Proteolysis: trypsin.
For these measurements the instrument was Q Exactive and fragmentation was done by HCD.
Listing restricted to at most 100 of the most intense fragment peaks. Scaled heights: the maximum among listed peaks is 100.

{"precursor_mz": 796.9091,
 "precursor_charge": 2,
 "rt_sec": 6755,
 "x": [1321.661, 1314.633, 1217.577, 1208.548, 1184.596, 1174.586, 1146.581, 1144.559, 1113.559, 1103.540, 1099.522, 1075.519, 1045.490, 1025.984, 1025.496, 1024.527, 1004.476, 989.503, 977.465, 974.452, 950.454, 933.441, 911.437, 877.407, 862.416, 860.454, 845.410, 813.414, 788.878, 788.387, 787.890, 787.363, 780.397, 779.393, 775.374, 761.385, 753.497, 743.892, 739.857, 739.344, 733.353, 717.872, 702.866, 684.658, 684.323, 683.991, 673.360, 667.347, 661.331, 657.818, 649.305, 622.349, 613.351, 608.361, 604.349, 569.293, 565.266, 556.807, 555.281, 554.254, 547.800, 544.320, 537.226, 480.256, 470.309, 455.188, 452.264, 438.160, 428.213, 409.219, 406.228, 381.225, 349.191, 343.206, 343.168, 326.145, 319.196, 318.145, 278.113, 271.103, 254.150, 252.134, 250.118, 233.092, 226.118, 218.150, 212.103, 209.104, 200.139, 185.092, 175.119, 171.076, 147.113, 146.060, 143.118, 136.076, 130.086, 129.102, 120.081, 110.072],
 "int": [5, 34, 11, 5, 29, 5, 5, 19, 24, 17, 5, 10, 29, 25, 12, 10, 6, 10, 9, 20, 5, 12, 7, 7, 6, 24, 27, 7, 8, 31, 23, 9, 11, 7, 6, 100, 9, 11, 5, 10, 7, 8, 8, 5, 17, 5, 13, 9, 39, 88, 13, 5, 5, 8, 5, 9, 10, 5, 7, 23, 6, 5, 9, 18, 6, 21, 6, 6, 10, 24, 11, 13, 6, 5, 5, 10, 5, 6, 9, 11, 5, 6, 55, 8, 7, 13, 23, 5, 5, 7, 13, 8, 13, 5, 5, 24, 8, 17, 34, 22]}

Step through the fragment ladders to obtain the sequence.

Neutral mass 1591.804 Da (precursor m/z 796.9091, 2+).

Here is the y series, read from the C-terminus and starting from water plus a proton (19.018):
y1 147.113: +128.095 = K
y2 218.150: +71.037 = A
y3 319.196: +101.046 = T
y4 406.228: +87.032 = S
y5 569.293: +163.065 = Y
y7 813.414: +244.121 = a gap consistent with F + P, or L/I + M
y(n) 1113.559: +300.145 = a gap of unknown composition
y(n) 1184.596: +71.037 = A
y(n) 1321.661: +137.065 = H
How far from the last y ion to MH+? 271.15 = a gap of unknown composition

b ions read from the N-terminal end; the starting point is a proton (1.007):
b(n) 409.219: +408.212 = a gap of unknown composition
b(n) 480.256: +71.037 = A
b(n) 780.397: +300.141 = a gap consistent with H + Y, or N + W
b(n) 911.437: +131.040 = M
b(n) 1024.527: +113.090 = L/I

These steps get as far as <271.15>HA<300.141>MLYSTAK, leaving the gaps open. L = Leu or Ile.

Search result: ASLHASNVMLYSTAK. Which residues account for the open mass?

271.15: ASL, 271.153 by calculation
300.141: SNV, 300.143 by calculation
The whole peptide comes to 1591.803 Da, against 1591.804 measured.

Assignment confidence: 0.99
Explained peaks: 110.072 [H immonium] | 129.102 [y1-H2O] | 130.086 [y1-NH3] | 136.076 [Y immonium] | 147.113 [y1] | 200.139 [y2-H2O] | 218.150 [y2] | 254.150 [b3-H2O] | 319.196 [y3] | 381.225 [a4] | 406.228 [y4] | 409.219 [b4] | 452.264 [a5] | 480.256 [b5] | 569.293 [y5] | 661.331 [y12(2+)] | 717.872 [y13(2+)] | 761.385 [y14(2+)] | 780.397 [b8] | 788.387 [prec-NH3(2+)] | 813.414 [y7] | 911.437 [b9] | 1024.527 [b10] | 1113.559 [y10] | 1184.596 [y11] | 1321.661 [y12]